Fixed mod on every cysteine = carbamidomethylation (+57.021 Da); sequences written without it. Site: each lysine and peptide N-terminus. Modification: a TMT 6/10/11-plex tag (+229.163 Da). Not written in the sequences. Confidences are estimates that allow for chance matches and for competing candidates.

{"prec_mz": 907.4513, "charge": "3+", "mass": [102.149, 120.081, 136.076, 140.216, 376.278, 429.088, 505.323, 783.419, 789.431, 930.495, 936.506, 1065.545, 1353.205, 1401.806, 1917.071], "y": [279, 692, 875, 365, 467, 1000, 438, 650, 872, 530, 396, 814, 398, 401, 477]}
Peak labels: 376.28 y1 +K; 505.32 y2 +E; 783.42 y4 +DY; 930.50 y5 +F; 789.43 b5; 936.51 b6 +F; 1065.55 b7 +E; 120.08 F immonium; 136.08 Y immonium
Best candidate: TITDEFEQGTYIYFDYEK
ID confidence: fairly confident
Modifications: only the fixed ones; Calculated monoisotopic mass: 2719.3311 Da; Precursor error: +0.4 ppm; Bonds covered: 7 of 17; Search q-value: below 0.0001; Precursor neutral mass: 2719.332 Da

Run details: The biological material was derived from Rattus norvegicus. Sample details: strain: INS-1E; material: cell lysate; medium: Krebs-Ringer bicarbonate HEPES buffer; multiplexed conditions: high glucose 16.7 mM and low glucose 2.5 mM at 5, 30 and 60 min. Enzyme used for proteolysis: trypsin. Data were collected on LTQ Orbitrap Elite.